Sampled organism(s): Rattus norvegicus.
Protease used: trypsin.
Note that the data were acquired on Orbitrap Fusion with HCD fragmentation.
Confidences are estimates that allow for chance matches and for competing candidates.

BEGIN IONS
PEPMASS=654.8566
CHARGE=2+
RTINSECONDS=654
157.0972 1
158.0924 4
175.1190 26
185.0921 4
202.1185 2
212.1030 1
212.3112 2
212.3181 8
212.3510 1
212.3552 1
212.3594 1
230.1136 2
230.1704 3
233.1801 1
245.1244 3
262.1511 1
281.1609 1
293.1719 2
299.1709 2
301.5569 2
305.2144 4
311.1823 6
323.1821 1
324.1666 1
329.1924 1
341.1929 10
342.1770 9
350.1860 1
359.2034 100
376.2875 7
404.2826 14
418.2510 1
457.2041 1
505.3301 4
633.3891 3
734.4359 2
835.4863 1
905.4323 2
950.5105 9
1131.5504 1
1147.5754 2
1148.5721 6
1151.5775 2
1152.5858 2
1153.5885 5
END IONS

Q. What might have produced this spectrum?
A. [TMTpro]-VTQTTDPSR, very high

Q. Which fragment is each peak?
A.
157.0972  internal PS-CO
158.0924  y1-NH3
175.1190  y1
185.0921  internal PS
202.1185  internal TQ-CO
212.1030  internal TQ-H2O
230.1136  internal TQ
245.1244  y2-NH3
262.1511  y2
305.2144  whole tag
341.1929  y3-H2O
342.1770  y3-NH3
359.2034  y3
376.2875  a1
404.2826  b1
457.2041  y4-NH3
505.3301  b2
633.3891  b3
734.4359  b4
835.4863  b5
905.4323  y8
950.5105  b6

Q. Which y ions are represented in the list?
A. y1, y2, y3 and y8.

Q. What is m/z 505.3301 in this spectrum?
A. m/z 505.3301, ion b2, the first 2 residues (VT), charge 1+.

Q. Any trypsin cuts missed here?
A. None present.